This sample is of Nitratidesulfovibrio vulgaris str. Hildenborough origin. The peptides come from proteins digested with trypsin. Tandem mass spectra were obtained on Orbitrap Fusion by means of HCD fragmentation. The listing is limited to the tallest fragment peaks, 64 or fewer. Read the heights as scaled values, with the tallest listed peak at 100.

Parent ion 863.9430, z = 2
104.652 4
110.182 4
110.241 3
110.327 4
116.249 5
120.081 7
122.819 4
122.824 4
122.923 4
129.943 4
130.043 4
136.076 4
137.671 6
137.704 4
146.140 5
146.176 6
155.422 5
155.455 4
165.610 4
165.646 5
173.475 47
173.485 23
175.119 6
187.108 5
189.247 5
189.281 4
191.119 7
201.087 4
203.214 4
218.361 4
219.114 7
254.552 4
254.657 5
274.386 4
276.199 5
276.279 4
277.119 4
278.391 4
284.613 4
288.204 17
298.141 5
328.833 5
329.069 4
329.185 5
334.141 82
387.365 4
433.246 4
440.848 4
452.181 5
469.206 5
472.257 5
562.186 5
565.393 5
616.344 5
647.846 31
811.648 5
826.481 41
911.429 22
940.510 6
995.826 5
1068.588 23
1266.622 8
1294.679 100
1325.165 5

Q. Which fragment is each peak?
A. 175.119: y1; 288.204: y2; 616.344: y6; 826.481: y8; 1068.588: y11; 1294.679: y13; 647.846: y13++; 219.114: b2; 334.141: b3; 191.119: a2; 469.206: PEGAN internal; 120.081: F immonium

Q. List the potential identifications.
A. AFDVPEGANPLGGVDLR (very high)

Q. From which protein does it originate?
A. Conserved domain protein (DVU_0021, Q72G40), residues 96 to 112.